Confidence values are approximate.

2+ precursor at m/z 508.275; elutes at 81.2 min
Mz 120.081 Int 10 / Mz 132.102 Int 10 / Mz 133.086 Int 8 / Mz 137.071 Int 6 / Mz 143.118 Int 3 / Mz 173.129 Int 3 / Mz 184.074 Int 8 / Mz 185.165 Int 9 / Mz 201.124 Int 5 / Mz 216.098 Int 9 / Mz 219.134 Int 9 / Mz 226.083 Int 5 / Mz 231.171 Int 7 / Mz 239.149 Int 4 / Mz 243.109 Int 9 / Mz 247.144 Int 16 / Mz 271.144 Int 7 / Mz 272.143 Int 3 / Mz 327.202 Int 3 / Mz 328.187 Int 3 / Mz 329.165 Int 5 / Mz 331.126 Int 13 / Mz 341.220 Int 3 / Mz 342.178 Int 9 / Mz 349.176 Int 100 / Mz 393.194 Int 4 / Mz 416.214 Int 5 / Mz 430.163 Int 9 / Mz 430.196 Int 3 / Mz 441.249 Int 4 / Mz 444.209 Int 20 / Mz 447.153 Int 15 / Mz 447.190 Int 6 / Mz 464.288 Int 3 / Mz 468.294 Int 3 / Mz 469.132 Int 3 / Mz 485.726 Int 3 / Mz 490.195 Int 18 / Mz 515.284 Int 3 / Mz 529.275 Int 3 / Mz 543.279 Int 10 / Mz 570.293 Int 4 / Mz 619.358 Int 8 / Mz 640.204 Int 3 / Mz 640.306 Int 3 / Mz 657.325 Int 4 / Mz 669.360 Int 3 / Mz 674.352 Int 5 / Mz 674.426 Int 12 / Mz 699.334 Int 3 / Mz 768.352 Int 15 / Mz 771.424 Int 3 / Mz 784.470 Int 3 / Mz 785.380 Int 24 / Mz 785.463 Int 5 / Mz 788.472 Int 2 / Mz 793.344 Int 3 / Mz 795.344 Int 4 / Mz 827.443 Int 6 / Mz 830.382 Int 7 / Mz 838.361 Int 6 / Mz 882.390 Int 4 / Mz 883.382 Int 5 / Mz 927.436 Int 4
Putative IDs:
- SQDIVNQVL, 0.99
Monoisotopic mass: 1014.5346 Da | Bonds covered: 7 of 8 | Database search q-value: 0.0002 | Source protein: Charged multivesicular body protein 2b (CHMP2B, Q9UQN3) | Order taken from the database: S1-Q2
Annotated peaks: 132.102 is y1, 231.171 is y2, 216.098 is b2, 331.126 is b3, 444.209 is b4, 543.279 is b5, 657.325 is b6, 785.380 is b7, 341.220 is y3-H2O, 768.352 is b7-NH3, 416.214 is a4, 515.284 is a5, 327.202 is int IVN, 328.187 is int DIV, 342.178 is int VNQ, 441.249 is int VNQV

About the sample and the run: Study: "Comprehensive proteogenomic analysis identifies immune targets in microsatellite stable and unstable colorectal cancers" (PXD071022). The biological material was derived from Homo sapiens. The sample: material: primary tumor tissue (colon); clinical group: gastrointestinal stromal tumor; extract: HLA class I peptides (W6/32 immunoprecipitation). The experiment did not involve protease digestion of the sample. These spectra were measured on Orbitrap Ascend.